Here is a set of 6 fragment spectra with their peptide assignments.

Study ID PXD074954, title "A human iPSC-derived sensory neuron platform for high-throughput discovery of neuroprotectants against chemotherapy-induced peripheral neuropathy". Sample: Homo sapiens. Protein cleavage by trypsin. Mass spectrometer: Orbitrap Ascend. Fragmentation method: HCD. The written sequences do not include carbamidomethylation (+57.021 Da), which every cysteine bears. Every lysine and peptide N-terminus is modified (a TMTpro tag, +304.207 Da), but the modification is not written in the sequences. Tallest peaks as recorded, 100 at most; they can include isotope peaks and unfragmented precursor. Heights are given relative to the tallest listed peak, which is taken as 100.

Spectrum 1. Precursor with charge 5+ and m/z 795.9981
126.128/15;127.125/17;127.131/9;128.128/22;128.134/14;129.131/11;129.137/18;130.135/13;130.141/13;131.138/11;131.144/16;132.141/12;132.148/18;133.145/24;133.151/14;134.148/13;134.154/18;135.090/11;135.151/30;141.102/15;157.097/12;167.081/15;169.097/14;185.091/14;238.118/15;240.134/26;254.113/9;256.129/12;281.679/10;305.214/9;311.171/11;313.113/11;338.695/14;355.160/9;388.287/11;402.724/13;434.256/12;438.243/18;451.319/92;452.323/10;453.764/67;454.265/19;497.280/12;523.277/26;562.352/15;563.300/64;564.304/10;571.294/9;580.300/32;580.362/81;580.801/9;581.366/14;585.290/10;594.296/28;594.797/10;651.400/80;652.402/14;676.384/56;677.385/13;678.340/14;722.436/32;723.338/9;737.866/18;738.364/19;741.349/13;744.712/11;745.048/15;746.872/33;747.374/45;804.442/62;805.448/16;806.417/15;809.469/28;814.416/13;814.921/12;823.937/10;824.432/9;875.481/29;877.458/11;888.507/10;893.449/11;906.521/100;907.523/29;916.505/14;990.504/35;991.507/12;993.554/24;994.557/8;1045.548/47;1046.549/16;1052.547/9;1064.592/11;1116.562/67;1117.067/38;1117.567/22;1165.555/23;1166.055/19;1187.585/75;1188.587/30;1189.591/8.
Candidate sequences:
1) EELQAN(+0.98)GS(+79.97)APAADKEEPAAAGSGAASPSAAEK, 0.90
PTMs: deamidation on N6 and phosphorylation on S8; Protein: Myristoylated alanine-rich C-kinase substrate (MARCKS, P29966)
Fragment ions: y6 (906.521), y1 (451.319), y2 (580.362), y3 (651.400), b9-H3PO4 (1187.585), y6++ (453.764), b2 (563.300), b4 (804.442), b3 (676.384), b6 (990.504), y4 (722.436), reporter (135.151), b9-H3PO4 13C (1188.587), y6 13C (907.523), b5 (875.481), y5 (809.469), int(APA) (240.134), reporter (133.145), y7 (993.554), b16++ (1165.555), reporter (128.128), y6++ 13C (454.265), b16++ 13C (1166.055), reporter (134.154), reporter (129.137), reporter (132.148), reporter (127.125), b4 13C (805.448), reporter (131.144), reporter (126.128), int(AP-CO) (141.102), y2-H2O (562.352), int(SP-H2O) (167.081), int(DKEE) (806.417), int(ASP-H2O) (238.118), reporter (128.134), int(AP) (169.097), reporter (133.151), int(SP) (185.091), int(PAADKE) (916.505), y2 13C (581.366), y3 13C (652.402), reporter (134.148), reporter (130.135), reporter (130.141), b3 13C (677.385), int(SP-CO) (157.097), reporter (132.141), b1 (434.256), b6 13C (991.507), int(ASP) (256.129), y7++ (497.280), int(APAA) (311.171), reporter (129.131), reporter (131.138), y8 (1064.592), y2-H2O++ (281.679), y1 13C (452.323), y6-H2O (888.507), b2 13C (564.304), y16++ (823.937), reporter (127.131), int(PAAD) (355.160), y16++ 13C (824.432), cleaved tag (305.214), y7 13C (994.557), b9-H3PO4 13C2 (1189.591)

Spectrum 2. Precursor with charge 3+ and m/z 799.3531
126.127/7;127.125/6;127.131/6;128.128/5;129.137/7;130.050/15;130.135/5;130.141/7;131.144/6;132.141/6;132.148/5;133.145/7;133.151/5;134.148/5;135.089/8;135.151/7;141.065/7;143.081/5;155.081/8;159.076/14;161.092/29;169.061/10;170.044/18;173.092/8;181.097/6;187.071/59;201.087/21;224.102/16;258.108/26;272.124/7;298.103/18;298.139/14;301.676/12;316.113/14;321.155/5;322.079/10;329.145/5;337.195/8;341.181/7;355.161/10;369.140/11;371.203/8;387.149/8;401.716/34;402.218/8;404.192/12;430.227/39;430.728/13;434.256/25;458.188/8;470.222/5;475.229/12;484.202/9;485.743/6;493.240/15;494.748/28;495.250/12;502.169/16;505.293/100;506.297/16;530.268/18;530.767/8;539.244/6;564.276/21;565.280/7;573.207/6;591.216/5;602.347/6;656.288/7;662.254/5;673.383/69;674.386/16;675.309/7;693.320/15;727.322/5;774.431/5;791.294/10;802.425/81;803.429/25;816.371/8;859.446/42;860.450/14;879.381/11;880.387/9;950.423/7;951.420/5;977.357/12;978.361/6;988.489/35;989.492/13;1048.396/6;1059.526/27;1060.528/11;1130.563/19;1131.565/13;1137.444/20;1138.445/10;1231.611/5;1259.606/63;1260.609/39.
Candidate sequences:
1) EAPAEGEAAEPGS(+79.97)PTAAEGEAA, 0.95
PTMs: phosphorylation on S13; Protein: Myristoylated alanine-rich C-kinase substrate (MARCKS, P29966)
Fragment ions: b2 (505.293), b5 (802.425), b4 (673.383), b10 (1259.606), int(EG) (187.071), b6 (859.446), b10 13C (1260.609), b7 (988.489), y2 (161.092), b8 (1059.526), int(AEG) (258.108), b5 13C (803.429), b1 (434.256), int(AE) (201.087), y12 (1137.444), b9 (1130.563), int(EGE-H2O) (298.103), b4 13C (674.386), b2 13C (506.297), int(EG-CO) (159.076), b6 13C (860.450), int(PAE) (298.139), int(EGE) (316.113), b9 13C (1131.565), b7 13C (989.492), b8 13C (1060.528), y12 13C (1138.445), int(PGS(+79.97)) (322.079), int(PAEG) (355.161), int(EG-H2O) (169.061), int(PAEGE) (484.202), y5-H2O (458.188), int(PG) (155.081), int(TA) (173.092), y9 (816.371), int(AEGE) (387.149), y3-H2O (272.124), int(PTAA) (341.181), reporter (130.141), reporter (135.151), reporter (133.145), reporter (126.127), reporter (129.137), reporter (127.131), reporter (131.144), reporter (127.125), reporter (132.141), b3 (602.347), int(PTAAE) (470.222), y4-H2O (329.145), y2-H2O (143.081), int(PGS(+79.97)PTA) (591.216), reporter (128.128), reporter (132.148), reporter (133.151), a10 (1231.611), a5 (774.431), reporter (130.135), reporter (134.148)

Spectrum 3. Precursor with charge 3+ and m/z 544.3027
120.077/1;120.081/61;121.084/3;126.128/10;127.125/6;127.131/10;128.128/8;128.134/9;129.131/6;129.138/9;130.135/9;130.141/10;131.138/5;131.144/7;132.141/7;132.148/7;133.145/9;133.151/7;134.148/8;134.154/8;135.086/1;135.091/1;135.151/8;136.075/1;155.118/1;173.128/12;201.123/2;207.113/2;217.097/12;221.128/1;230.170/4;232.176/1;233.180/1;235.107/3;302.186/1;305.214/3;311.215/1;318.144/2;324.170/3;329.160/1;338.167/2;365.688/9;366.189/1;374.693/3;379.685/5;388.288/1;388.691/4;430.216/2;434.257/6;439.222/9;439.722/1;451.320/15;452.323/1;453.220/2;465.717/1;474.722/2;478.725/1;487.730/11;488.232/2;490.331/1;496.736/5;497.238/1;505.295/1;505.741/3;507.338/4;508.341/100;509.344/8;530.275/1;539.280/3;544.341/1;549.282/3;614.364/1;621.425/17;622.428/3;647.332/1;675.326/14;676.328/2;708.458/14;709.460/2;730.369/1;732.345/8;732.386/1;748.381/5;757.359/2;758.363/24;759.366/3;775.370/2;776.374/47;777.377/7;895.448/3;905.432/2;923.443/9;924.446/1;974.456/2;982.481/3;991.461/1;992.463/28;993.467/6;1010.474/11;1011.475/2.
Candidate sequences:
1) EDS(-18.01)GTFSLGK, 0.85
2) EDSGT(-18.01)FSLGK, 0.05
Positional isomers that this scan does not fully resolve.
PTMs: dehydration on S3; Protein: Interferon-inducible double-stranded RNA-dependent protein kinase activator A (PRKRA, O75569)
Fragment ions under the best match: y2 (508.341), immonium F (120.081), b5 (776.374), b7-H2O (992.463), b5-H2O (758.363), y3 (621.425), y1 (451.320), y4 (708.458), b4 (675.326), int(SL-CO) (173.128), int(FS-H2O) (217.097), b7 (1010.474), reporter (126.128), reporter (130.141), reporter (127.131), reporter (128.134), reporter (129.138), reporter (133.145), b6 (923.443), reporter (130.135), reporter (134.154), y2 13C (509.344), reporter (134.148), reporter (135.151), reporter (128.128), b5 13C (777.377), reporter (132.141), reporter (131.144), reporter (133.151), reporter (132.148), reporter (127.125), b1 (434.257), b7-H2O 13C (993.467), reporter (129.131), a5 (748.381), reporter (131.138), a6 (895.448), b2 (549.282), cleaved tag (305.214), immonium F 13C (121.084), b5-H2O 13C (759.366), int(FS) (235.107), a7 (982.481), y3 13C (622.428), b7 13C (1011.475), b6-H2O (905.432), y4 13C (709.460), int(SL) (201.123), b4 13C (676.328), int(FS-CO) (207.113), a4 (647.332), y3++ (311.215), y1 13C (452.323), b6 13C (924.446), y2-H2O (490.331)

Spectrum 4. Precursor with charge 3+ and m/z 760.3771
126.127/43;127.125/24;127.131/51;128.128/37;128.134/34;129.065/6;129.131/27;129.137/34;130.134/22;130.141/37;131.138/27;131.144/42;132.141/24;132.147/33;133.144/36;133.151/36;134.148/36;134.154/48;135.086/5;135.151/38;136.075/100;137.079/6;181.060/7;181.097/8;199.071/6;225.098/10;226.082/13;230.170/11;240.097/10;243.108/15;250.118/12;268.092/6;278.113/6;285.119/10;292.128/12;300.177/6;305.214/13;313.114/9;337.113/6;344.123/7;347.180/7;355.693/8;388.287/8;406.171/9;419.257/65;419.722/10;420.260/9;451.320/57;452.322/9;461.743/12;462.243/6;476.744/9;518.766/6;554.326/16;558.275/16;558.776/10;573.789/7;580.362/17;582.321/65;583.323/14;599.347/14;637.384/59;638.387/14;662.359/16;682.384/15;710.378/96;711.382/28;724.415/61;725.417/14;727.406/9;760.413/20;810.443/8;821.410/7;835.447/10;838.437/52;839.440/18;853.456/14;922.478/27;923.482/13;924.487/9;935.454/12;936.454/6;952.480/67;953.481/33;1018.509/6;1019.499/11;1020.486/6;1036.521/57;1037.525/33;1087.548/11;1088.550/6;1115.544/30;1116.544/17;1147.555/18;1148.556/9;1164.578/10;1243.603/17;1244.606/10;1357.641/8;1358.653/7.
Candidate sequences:
1) NYQQNYQNS(-18.01)ESGEK, 0.90
PTMs: dehydration on S9; Protein: Y-box-binding protein 1 (YBX1, P67809)
Fragment ions: immonium Y (136.075), b3 (710.378), b5 (952.480), b1 (419.257), b2 (582.321), y4 (724.415), y3 (637.384), y1 (451.320), y7 (1036.521), b4 (838.437), reporter (127.131), reporter (134.154), reporter (126.127), reporter (131.144), reporter (135.151), reporter (128.128), reporter (130.141), reporter (133.144), reporter (134.148), reporter (133.151), reporter (129.137), reporter (128.134), reporter (132.147), b5 13C (953.481), y7 13C (1037.525), b6 (1115.544), b3 13C (711.382), reporter (131.138), reporter (129.131), y6 (922.478), reporter (132.141), reporter (127.125), reporter (130.134), b4 13C (839.440), y8-NH3 (1147.555), b6 13C (1116.544), y2 (580.362), b7 (1243.603), a2 (554.326), a3 (682.384), int(QN) (243.108), y3 13C (638.387), y4 13C (725.417), b2 13C (583.323), y5 (853.456), cleaved tag (305.214), y6 13C (923.482), int(NY-CO) (250.118), int(YQ) (292.128), y6++ (461.743), b5-NH3 (935.454), a6 (1087.548), y7-NH3 (1019.499), y5-H2O (835.447), y8 (1164.578), b7 13C (1244.606), y1 13C (452.322), int(NS(-18.01)E) (313.114), a5 (924.487), y8-NH3 13C (1148.556), b1 13C (420.260), int(QNY) (406.171), b8 (1357.641), a4 (810.443), y8-H2O++ (573.789), int(S(-18.01)E-H2O) (181.060), b4-NH3 (821.410), b8 13C (1358.653), a6 13C (1088.550), b5-NH3 13C (936.454), y7++ (518.766), y6++ 13C (462.243), immonium Y 13C (137.079), y7-H2O (1018.509), int(S(-18.01)E) (199.071), int(NY) (278.113)

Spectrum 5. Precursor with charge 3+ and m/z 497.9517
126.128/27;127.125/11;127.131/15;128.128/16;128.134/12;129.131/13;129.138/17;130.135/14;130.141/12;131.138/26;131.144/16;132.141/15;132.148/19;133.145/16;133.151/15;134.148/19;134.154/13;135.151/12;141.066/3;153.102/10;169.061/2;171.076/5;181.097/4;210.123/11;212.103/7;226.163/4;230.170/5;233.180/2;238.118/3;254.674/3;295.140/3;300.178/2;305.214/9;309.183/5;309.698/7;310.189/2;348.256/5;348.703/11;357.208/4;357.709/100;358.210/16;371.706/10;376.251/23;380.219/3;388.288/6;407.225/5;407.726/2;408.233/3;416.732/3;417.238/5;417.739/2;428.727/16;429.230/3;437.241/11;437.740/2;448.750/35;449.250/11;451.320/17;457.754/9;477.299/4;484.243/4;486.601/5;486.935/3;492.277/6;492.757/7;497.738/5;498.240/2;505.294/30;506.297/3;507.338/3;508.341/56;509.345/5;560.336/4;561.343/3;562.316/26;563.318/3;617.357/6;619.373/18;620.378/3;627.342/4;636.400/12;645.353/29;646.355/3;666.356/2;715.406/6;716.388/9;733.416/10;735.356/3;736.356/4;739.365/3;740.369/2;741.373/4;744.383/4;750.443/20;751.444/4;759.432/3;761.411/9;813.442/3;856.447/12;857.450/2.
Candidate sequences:
1) AEGT(-18.01)PNQGK, 0.90
PTMs: dehydration on T4; Protein: Ribosome-binding protein 1 (RRBP1, Q9P2E9)
Fragment ions: y2 (508.341), b2 (505.294), b4 (645.353), reporter (126.128), b3 (562.316), reporter (131.138), b1 (376.251), y4 (750.443), reporter (132.148), reporter (134.148), y3-NH3 (619.373), reporter (129.138), y1 (451.320), reporter (131.144), reporter (128.128), reporter (133.145), reporter (133.151), reporter (127.131), reporter (132.141), reporter (130.135), reporter (129.131), reporter (134.154), reporter (135.151), reporter (128.134), y3 (636.400), reporter (130.141), b6 (856.447), reporter (127.125), int(T(-18.01)P-CO) (153.102), y4-NH3 (733.416), cleaved tag (305.214), int(PN) (212.103), prec-NH3+++ (492.277), a4 (617.357), y2 13C (509.345), a1 (348.256), b4-H2O (627.342), int(T(-18.01)P) (181.097), y1++ (226.163), y4 13C (751.444), a2 (477.299), int(GT(-18.01)P) (238.118), y2++ (254.674), b4 13C (646.355), int(GT(-18.01)) (141.066), int(T(-18.01)PN) (295.140), b2 13C (506.297), b3 13C (563.318), y3-NH3 13C (620.378), b6 13C (857.450)

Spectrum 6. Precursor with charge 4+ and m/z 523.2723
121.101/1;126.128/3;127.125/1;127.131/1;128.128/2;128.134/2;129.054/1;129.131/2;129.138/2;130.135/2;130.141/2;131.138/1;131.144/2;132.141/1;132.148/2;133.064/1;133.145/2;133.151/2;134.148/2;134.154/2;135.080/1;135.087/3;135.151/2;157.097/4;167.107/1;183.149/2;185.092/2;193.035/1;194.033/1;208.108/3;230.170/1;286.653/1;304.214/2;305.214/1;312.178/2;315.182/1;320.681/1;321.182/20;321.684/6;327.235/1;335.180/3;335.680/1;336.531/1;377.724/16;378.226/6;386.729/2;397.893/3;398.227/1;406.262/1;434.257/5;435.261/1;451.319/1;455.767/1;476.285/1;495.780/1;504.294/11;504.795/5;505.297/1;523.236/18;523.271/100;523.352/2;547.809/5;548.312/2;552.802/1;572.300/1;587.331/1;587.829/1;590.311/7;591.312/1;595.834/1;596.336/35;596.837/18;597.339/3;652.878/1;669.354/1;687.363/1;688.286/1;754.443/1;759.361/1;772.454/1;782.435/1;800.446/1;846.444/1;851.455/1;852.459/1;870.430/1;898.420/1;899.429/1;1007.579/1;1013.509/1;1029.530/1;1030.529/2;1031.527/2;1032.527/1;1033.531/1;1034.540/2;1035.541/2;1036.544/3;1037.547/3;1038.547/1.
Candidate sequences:
1) ESS(+79.97)PIPSPTSDRK at M+1, 0.90
PTMs: phosphorylation on S3; Protein: Spectrin beta chain, non-erythrocytic 1 (SPTBN1, Q01082)
Fragment ions: y8++ (596.336), y8++ 13C (596.837), y6++ (504.294), b3-H3PO4 (590.311), b1 (434.257), y7++ (547.809), y6++ 13C (504.795), int(PS-CO) (157.097), y8++ 13C2 (597.339), y8+++ (397.893), reporter (126.128), int(PS) (185.092), reporter (128.134), y7++ 13C (548.312), reporter (134.154), reporter (130.141), reporter (134.148), reporter (133.151), reporter (129.131), reporter (130.135), reporter (133.145), reporter (129.138), reporter (128.128), reporter (132.148), reporter (131.144), reporter (135.151), y2++ (304.214), a5 (870.430), reporter (132.141), b3-H3PO4 13C (591.312), y8+++ 13C (398.227), reporter (127.131), cleaved tag (305.214), b5 (898.420), reporter (131.138), y8-H2O++ (587.331), y6-NH3++ (495.780), y6+++ (336.531), b4-H3PO4 (687.363), b5-H3PO4 (800.446), y1 (451.319), y5++ (455.767), y6++ 13C2 (505.297), y8-H2O++ 13C (587.829), b1 13C (435.261), reporter (127.125), y6 (1007.579), b3 (688.286), a1 (406.262), b5 13C (899.429), y9++ (652.878)